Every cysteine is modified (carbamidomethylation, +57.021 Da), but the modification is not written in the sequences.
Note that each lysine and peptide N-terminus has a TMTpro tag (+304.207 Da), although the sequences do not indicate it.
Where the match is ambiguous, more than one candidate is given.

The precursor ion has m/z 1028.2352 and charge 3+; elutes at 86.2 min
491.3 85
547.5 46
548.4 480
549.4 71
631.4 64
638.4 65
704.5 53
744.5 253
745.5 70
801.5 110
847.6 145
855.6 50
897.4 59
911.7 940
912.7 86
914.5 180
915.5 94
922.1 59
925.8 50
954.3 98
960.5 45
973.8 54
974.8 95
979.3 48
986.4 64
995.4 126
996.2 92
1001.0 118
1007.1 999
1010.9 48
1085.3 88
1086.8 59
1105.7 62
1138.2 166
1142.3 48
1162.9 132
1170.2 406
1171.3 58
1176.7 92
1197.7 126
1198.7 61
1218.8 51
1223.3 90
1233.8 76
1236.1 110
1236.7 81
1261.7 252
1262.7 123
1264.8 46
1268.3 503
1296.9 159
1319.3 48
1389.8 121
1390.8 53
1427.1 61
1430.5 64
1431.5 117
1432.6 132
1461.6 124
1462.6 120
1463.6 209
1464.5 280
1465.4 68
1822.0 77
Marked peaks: b10²⁺ (911.7), b17²⁺ (1268.3), y2 (548.4), b15²⁺ (1170.2), y4 (744.5), y9 (1261.7), b4 (914.5), y18²⁺ (1296.9), y10²⁺ (847.6), y9 M+1 (1262.7), b9 (1389.8), b3 (801.5), y13²⁺ (954.3), b4 M+1 (915.5), b6 (1176.7), y17²⁺ (1223.3), y15²⁺ (1085.3), b1 (491.3), b10 (1822.0), b7 (1233.8), y2 M+1 (549.4), y4 M+1 (745.5), b2 (638.4), y9²⁺ (631.4), b14²⁺ (1105.7), b9 M+1 (1390.8), b16²⁺ (1218.8), y5-H2O (855.6), y12²⁺ (925.8)
Candidate: WFYIDFGGVKPM[Oxidation]GSEPVPK (confidence 99%)
Calculated monoisotopic mass: 3081.6819 Da | Mass error: +0.6 ppm | Intensity explained: 54% | Bonds covered: 12 of 18 | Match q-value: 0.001 | Precursor neutral mass: 3081.684 Da | Order not shown by the fragments: D5-F6, G8-V9, P11-S14, P18-K19

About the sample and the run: This one is from Homo sapiens. The proteins had been digested by trypsin. Note that the data were acquired on Orbitrap Eclipse with CID fragmentation. Low-resolution MS/MS; allow 0.5 m/z on fragment masses.